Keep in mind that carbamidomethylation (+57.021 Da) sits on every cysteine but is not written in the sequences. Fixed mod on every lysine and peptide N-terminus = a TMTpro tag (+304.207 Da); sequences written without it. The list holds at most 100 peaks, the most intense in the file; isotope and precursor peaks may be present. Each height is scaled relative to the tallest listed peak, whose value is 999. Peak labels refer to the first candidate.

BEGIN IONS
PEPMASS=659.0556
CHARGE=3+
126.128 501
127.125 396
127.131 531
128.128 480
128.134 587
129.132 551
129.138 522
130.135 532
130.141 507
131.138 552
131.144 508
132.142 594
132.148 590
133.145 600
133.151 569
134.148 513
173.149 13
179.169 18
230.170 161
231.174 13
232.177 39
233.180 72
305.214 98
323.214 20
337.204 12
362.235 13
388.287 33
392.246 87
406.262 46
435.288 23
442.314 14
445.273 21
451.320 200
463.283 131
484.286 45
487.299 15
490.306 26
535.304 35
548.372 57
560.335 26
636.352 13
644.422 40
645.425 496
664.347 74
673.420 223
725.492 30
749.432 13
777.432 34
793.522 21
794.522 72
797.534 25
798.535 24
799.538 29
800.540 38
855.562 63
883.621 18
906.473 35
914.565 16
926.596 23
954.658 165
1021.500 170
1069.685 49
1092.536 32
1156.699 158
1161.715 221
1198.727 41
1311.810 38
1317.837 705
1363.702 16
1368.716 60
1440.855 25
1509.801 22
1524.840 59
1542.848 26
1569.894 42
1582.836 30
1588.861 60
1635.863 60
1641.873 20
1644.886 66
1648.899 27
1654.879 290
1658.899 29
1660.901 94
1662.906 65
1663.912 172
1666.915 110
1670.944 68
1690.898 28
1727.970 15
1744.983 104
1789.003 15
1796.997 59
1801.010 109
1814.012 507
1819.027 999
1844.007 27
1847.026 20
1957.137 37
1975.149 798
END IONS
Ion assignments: 126.13 reporter; 127.13 reporter; 127.13 reporter; 128.13 reporter; 128.13 reporter; 129.13 reporter; 129.14 reporter; 130.14 reporter; 130.14 reporter; 131.14 reporter; 131.14 reporter; 132.14 reporter; 132.15 reporter; 133.15 reporter; 133.15 reporter; 134.15 reporter; 305.21 tag ion; 406.26 b1; 442.31 y2(2+); 451.32 y1; 535.30 b2; 636.35 a3; 664.35 b3; 749.43 a4; 777.43 b4; 883.62 y2; 906.47 b5; 954.66 y3; 1021.50 b6; 1069.69 y4; 1092.54 b7; 1198.73 y5; 1311.81 y6; 1440.86 y7; 1524.84 b8; 1569.89 y8; 1975.15 p
Sequence: TEELEDAKK
Posterior probability: 0.90
Matched intensity: 63%; Cleavages seen: 8 of 8; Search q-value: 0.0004; Organism: Python bivittatus; Observed mass: 1974.145 Da; Order taken from the database: none

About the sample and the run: Sampled organism(s): Python bivittatus. Conditions of this sample: material: heart ventricle tissue; mixed: pooled feeding timepoints (TMT multiplex). The enzyme used for digestion was trypsin. The spectra were recorded on Q Exactive HF-X. The peak lists were processed by MaxQuant, which moves fragments of known charge to their 1+ m/z.